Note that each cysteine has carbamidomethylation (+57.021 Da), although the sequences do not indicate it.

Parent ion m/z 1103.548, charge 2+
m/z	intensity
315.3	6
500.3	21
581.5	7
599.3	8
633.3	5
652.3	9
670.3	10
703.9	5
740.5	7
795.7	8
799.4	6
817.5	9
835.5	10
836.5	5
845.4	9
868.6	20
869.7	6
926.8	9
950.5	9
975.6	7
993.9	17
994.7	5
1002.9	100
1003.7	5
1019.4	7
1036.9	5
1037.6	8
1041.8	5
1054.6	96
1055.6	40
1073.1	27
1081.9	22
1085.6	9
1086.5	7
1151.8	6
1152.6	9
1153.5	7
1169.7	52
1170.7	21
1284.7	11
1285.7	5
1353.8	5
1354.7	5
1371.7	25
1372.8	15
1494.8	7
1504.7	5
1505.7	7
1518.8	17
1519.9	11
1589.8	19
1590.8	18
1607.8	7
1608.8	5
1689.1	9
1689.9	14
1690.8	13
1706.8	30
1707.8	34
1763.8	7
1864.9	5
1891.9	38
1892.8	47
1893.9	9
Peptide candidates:
#1 TTPSMVAFSDDGERLVGQPAK (very strong)
Modifications: none
Formula: C94H152N26O33S
Explained intensity: 78%
Cleavages seen: 14 of 20
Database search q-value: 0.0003
Source protein: Chaperone protein DnaK (dnaK, O33528)
Protein's organism: Rhizobium leguminosarum
Observed mass: 2205.081 Da
Order not shown by the fragments: P3-M5, G12-E13, P19-K21
Fragment assignments: 1002.9: y19²⁺; 1054.6: y10; 1169.7: y11; 1892.8: b18 iso1; 1055.6: y10 iso1; 1891.9: b18; 1707.8: b16 iso1; 1706.8: b16; 1371.7: y13; 1170.7: y11 iso1; 500.3: y5; 868.6: y8; 1589.8: y15 or b15-H2O; 1518.8: y14; 1372.8: y13 iso1; 1689.9: b16-NH3; 1690.8: b16-NH3 iso1; 1519.9: y14 iso1; 1284.7: y12; 835.5: b8; 670.3: b7-H2O; 1689.1: y16; 1152.6: b11; 817.5: b8-H2O; 795.7: y15²⁺; 599.3: b6-H2O or y6; 1037.6: b10; 581.5: y6-H2O; 1153.5: b11 iso1; 1494.8: b14; 1019.4: b10-H2O; 1607.8: b15; 1763.8: b17; 869.7: y8 iso1; 1151.8: y11-H2O; 315.3: y3; 1608.8: b15 iso1; 836.5: b8 iso1; 1285.7: y12 iso1; 1354.7: y13-NH3; 1353.8: y13-H2O

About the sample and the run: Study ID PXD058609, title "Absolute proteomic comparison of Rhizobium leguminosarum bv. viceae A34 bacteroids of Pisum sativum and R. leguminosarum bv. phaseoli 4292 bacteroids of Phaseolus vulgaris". Sample details: material: root nodule bacteroids. Digestion: trypsin. Instrument used: LTQ Orbitrap. Fragmentation used: CID. Fragment tolerance: 0.5 m/z.